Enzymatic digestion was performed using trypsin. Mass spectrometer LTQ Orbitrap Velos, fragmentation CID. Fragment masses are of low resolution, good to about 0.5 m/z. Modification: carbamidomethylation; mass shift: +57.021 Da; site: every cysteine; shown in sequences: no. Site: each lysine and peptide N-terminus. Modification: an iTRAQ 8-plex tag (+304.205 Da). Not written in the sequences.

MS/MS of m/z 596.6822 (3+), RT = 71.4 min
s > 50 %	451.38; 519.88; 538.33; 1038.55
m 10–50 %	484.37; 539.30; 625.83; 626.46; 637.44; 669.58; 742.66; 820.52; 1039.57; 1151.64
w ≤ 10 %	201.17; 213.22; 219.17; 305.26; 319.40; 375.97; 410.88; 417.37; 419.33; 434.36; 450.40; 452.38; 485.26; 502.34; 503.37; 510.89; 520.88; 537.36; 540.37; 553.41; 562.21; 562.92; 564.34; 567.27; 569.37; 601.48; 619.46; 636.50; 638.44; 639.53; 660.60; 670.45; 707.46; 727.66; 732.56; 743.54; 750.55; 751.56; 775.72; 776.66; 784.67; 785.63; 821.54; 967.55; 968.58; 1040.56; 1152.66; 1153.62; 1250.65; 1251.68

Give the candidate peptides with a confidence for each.
TEGDIFAIVSK
Estimated confidence: near certain, 99%

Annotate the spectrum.
- y3^2+, 319.40
- y4^2+, 375.97
- y1, 451.38
- y1 M+1, 452.38
- b6^2+, 484.37
- b7^2+, 519.88
- y2, 538.33
- y2 M+1, 539.30
- y3-H2O, 619.46
- b9^2+, 625.83
- y3, 637.44
- y3 M+1, 638.44
- b10-H2O^2+, 660.60
- b10^2+, 669.58
- y4, 750.55
- y4 M+1, 751.56
- b5, 820.52
- b6, 967.55
- b7, 1038.55
- b7 M+1, 1039.57
- b8, 1151.64
- b8 M+1, 1152.66

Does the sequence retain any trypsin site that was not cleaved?
The peptide contains none.